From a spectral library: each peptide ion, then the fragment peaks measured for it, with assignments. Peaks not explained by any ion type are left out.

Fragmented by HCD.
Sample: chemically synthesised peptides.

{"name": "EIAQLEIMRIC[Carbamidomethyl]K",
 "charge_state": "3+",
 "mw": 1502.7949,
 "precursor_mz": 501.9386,
 "mz_values": [129.102,147.113,200.103,215.139,225.123,243.134,296.160,307.143,313.187,410.730,420.228,424.219,442.228,466.246,475.251,531.793,576.329,586.818,587.311,595.823,631.341,707.368,820.453,949.495,1062.580],
 "intensity_values": [0.118,0.107,0.604,0.992,0.164,0.269,0.176,0.173,0.208,0.256,0.060,0.067,0.053,0.181,0.371,1.000,0.134,0.292,0.997,0.207,0.620,0.360,0.404,0.427,0.334],
 "ion": ["y1-H2O","y1","int AQ","a2","b2-H2O","b2","b3-H2O","y2","int IAQ","y6^2+","y3","b4-H2O","b4","y7-H2O^2+","y7^2+","y8^2+","y4","y9-H2O^2+","y9-NH3^2+","y9^2+","y10^2+","y5","y6","y7","y8"]}
Est. probability: 0.99

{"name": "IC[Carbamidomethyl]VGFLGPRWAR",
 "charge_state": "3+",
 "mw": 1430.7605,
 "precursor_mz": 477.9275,
 "mz_values": [112.086,120.081,133.043,175.119,177.102,205.099,232.111,246.126,260.107,274.121,304.165,317.128,428.252,432.234,501.783,530.296,579.830,651.331,659.846,668.363,725.384,838.469,1042.555],
 "intensity_values": [0.077,0.614,0.148,0.547,0.096,0.083,0.518,0.090,0.127,0.180,0.119,0.161,0.102,0.090,0.081,0.769,1.000,0.079,0.954,0.105,0.538,0.205,0.222],
 "ion": ["imm R-NH3","imm F","imm C(cam)","y1","int GF-CO","int GF","int C[Carbamidomethyl]V-CO","a2","int C[Carbamidomethyl]V","b2","int VGF","int C[Carbamidomethyl]VG","y7^2+","y3","y8^2+","y9^2+","y10^2+","y11-NH3^2+","y11^2+","y5-NH3","y6-NH3","y7-NH3","y9-NH3"]}
Est. probability: 0.99

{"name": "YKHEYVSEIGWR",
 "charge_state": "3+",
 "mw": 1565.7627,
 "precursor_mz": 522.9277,
 "mz_values": [110.071,136.076,159.092,175.119,217.082,267.109,418.220,518.738,531.305,558.263,642.331,660.347,729.374,747.378,820.394,1036.475],
 "intensity_values": [0.142,0.444,0.109,0.256,0.140,0.114,1.000,0.078,0.659,0.106,0.096,0.297,0.082,0.601,0.084,0.094],
 "ion": ["imm H","imm Y","imm W","y1","int SE","int HE","y3","b8^2+","y4","b4","y5-H2O","y5","y6-H2O","y6","b6","b8"]}
Est. probability: 0.98